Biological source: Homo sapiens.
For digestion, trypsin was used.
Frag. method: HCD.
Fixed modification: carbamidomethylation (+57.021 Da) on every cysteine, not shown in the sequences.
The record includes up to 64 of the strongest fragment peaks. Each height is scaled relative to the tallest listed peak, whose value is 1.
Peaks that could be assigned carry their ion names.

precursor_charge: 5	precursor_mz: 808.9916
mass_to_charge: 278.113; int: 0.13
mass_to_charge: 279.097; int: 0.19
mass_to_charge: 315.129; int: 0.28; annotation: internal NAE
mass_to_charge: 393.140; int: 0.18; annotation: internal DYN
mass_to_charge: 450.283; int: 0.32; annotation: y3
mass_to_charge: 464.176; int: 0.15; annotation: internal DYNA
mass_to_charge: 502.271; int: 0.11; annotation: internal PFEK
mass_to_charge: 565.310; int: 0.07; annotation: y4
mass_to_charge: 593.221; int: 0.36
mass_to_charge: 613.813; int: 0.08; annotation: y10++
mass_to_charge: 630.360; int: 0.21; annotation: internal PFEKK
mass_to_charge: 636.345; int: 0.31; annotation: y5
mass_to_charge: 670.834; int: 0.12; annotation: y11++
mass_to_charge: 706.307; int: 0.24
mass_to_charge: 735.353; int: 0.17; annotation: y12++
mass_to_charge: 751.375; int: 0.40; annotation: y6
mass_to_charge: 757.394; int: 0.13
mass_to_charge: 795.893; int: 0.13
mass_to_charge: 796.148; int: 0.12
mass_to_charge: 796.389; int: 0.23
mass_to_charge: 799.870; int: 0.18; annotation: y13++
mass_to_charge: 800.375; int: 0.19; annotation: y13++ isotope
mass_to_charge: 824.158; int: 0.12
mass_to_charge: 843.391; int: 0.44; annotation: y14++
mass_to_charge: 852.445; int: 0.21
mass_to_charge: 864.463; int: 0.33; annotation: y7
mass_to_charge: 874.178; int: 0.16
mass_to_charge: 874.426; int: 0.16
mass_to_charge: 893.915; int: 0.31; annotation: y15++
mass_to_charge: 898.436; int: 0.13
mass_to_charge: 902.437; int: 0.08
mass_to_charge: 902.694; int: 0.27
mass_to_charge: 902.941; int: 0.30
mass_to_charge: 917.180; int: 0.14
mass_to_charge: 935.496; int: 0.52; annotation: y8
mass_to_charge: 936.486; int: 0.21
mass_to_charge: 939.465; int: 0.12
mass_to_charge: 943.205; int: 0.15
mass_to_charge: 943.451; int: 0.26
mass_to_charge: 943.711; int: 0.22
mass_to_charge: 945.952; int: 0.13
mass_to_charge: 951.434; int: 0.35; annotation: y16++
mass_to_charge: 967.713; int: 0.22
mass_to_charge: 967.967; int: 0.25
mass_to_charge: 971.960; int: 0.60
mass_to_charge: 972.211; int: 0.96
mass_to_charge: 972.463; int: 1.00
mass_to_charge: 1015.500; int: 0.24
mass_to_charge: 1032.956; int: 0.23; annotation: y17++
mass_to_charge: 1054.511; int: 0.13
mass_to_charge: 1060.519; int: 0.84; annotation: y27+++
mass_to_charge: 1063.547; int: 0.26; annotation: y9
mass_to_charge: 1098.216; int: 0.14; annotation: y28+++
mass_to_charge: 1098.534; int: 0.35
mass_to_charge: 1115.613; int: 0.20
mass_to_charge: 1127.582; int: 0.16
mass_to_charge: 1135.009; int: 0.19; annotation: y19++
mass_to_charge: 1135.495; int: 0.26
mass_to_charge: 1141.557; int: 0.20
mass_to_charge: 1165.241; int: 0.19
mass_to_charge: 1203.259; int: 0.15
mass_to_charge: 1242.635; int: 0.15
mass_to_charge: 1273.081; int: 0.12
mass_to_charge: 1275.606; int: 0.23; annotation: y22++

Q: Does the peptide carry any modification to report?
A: No modification to report.

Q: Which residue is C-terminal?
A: K, lysine.

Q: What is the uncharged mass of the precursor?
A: 4039.922 Da; that is (m/z − 1.00728) times 5.

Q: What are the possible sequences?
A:
- GVDYNAEIPFEKKPALGFYDTSEENYQALDADFRK (99%)

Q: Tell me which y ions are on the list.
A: y3, y4, y5, y6, y7, y8, y9, y10, y11, y12, y13, y14, y15, y16, y17, y19, y22, y27 and y28.

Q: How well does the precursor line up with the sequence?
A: Error +2.5 ppm vs. calculated m/z 808.9896.